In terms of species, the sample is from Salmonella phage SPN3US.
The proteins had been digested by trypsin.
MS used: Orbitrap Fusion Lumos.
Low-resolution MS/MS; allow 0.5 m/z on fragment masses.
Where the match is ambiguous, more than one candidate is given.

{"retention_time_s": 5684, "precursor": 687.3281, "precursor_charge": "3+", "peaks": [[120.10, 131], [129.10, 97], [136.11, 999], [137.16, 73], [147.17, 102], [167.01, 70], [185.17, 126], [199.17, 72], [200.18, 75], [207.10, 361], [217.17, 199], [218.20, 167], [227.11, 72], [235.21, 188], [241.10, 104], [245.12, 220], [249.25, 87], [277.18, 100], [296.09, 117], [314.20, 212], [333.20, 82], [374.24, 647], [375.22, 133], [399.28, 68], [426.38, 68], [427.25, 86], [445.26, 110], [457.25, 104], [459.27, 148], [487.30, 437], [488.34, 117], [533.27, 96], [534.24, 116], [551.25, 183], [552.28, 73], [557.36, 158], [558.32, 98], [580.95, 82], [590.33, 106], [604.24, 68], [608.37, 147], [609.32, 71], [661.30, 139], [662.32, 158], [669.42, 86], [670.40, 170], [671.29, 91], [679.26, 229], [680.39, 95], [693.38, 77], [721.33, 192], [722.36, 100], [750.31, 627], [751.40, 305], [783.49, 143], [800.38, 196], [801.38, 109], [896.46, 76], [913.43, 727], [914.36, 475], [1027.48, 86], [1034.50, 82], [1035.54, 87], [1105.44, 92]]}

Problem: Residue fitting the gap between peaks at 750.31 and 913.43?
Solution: Here the gap is 163.12, a match for tyrosine (Y) with its residue mass of 163.06.

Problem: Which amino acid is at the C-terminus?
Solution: Lysine, written K.

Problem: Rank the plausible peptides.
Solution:
#1 YAPFEIPSEIYAQW[Dioxidation]DAK (90%)

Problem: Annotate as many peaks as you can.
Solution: 136.11 -> imm Y; 913.43 -> y7; 750.31 -> y6; 914.36 -> y7 isotope; 207.10 -> a2; 751.40 -> y6 isotope; 679.26 -> y5; 314.20 -> b3-H2O; 217.17 -> b2-H2O; 800.38 -> b7-H2O; 721.33 -> b6; 235.21 -> b2; 551.25 -> y4; 670.40 -> y11 2+; 218.20 -> y2; 662.32 -> y5-NH3; 608.37 -> b5; 661.30 -> y5-H2O or y11-H2O 2+; 120.10 -> imm F; 534.24 -> y4-NH3; 801.38 -> b7-H2O isotope; 590.33 -> b5-H2O; 457.25 -> y7 2+; 147.17 -> y1; 722.36 -> b6 isotope; 129.10 -> y1-H2O; 533.27 -> y4-H2O; 680.39 -> y5 isotope; 1034.50 -> b9; 333.20 -> y3; 693.38 -> a6; 896.46 -> y7-NH3; 200.18 -> y2-H2O; 552.28 -> y4 isotope; 609.32 -> b5 isotope; 167.01 -> y3 2+

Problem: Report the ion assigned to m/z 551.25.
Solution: What appears at m/z 551.25 is y4, namely the last 4 residues (WDAK), charge 1+.

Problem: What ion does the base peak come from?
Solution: The peak at m/z 136.11 comes from imm Y, that is, the immonium ion of tyrosine.

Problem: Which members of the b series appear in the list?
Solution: b2, b5, b6 and b9.

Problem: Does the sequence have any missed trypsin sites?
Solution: No, none.